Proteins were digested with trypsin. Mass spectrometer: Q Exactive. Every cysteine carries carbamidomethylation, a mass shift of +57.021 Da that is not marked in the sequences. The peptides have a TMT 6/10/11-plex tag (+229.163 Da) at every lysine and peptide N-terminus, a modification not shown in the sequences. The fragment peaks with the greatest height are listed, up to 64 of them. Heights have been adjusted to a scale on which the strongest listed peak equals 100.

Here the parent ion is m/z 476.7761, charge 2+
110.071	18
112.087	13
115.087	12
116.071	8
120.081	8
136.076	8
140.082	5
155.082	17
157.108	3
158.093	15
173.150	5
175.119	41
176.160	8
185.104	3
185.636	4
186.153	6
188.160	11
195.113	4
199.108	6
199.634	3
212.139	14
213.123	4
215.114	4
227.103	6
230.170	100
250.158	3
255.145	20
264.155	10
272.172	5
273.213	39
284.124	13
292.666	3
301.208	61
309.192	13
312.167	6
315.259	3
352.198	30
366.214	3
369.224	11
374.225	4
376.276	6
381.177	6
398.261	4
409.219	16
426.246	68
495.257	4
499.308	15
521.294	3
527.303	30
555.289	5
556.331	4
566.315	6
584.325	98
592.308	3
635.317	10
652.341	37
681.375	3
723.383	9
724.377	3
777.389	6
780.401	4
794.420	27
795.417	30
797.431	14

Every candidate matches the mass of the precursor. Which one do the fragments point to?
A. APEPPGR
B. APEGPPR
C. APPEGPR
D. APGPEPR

The answer is B, APEGPPR. Matched b and y ions: 7 for A, 11 for B, 7 for C and 7 for D.

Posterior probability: 0.99
Labelled peaks:
- imm(R-NH3), 112.087
- int(GP), 155.082
- y1-H2O, 157.108
- y1-NH3, 158.093
- y1, 175.119
- int(PP), 195.113
- int(PE-CO), 199.108
- int(PE), 227.103
- intact tag, 230.170
- y2-NH3, 255.145
- y2, 272.172
- a1, 273.213
- int(PEG), 284.124
- b1, 301.208
- y3-NH3, 352.198
- y3, 369.224
- int(PEGP), 381.177
- b2, 398.261
- y4-NH3, 409.219
- y4, 426.246
- a3, 499.308
- b3, 527.303
- y5, 555.289
- a4, 556.331
- b4-H2O, 566.315
- b4, 584.325
- y6-NH3, 635.317
- y6, 652.341
- b5, 681.375